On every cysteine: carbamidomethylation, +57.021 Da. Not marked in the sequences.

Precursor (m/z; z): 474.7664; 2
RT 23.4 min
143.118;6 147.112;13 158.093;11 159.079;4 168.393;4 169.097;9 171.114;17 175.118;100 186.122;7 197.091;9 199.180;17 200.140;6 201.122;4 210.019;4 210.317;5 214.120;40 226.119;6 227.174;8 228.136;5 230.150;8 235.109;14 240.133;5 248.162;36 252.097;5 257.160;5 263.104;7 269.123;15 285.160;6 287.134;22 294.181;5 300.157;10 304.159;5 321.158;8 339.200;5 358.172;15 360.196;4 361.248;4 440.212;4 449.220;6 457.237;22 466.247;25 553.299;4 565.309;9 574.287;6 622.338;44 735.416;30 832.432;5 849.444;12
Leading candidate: VNLGVGAYR [0.99]
Mods: none
Formula: C42H69N13O12
Mass error: -0.7 ppm
Matched intensity: 57%
Bond coverage: 6 of 8
Source protein: Aspartate aminotransferase, cytoplasmic (GOT1, P17174)
Species: Homo sapiens
Annotation:
* 143.118 = int LG-CO
* 158.093 = y1-NH3
* 171.114 = int LG
* 175.118 = y1
* 186.122 = a2
* 197.091 = b2-NH3
* 200.140 = int NL-CO
* 214.120 = b2
* 228.136 = int NL
* 235.109 = int AY
* 321.158 = y2-NH3
* 449.220 = y4-NH3
* 466.247 = y4
* 565.309 = y5
* 622.338 = y6
* 735.416 = y7
* 832.432 = y8-NH3
* 849.444 = y8

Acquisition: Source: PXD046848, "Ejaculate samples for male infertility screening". The sample comes from Homo sapiens. The sample: material: spermatozoa; clinical group: healthy normozoospermic fertile. Proteins were cut into peptides with trypsin. What were the spectra measured on? Q Exactive HF.